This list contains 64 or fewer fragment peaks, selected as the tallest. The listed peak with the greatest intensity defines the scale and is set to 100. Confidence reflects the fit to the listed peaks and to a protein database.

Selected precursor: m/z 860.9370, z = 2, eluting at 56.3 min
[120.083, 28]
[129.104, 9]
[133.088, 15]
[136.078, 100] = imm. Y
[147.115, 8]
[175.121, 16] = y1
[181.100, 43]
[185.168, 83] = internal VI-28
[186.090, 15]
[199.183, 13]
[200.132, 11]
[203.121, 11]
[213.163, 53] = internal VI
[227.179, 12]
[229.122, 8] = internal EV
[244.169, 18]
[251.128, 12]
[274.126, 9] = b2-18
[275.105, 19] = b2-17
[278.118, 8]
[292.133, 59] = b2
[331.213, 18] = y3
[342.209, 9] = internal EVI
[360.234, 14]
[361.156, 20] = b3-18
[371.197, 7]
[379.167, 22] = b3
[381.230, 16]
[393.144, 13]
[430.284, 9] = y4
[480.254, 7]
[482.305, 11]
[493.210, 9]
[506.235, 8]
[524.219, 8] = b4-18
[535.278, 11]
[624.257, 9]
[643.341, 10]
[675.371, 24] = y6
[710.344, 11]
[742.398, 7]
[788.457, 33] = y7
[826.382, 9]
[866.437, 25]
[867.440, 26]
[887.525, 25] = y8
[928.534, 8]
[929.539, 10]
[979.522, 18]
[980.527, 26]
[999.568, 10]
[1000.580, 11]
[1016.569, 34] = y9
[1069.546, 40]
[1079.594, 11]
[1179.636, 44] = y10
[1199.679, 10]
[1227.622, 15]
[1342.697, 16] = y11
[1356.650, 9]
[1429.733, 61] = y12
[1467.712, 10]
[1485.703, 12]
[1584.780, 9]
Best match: YQSYYEVINMVGVR - 99%
Elemental formula: C78H117N19O23S; Mass error: +17.7 ppm; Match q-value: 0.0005; Species: Carnobacterium divergens; Order taken from the database: Y1-Q2, N9-M10, G12-V13

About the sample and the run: Sample details: material: bacterial cells; medium: meat simulation medium; time: exponential growth phase. Protease: trypsin. Instrument used: Q Exactive HF-X. Fragmentation used: HCD.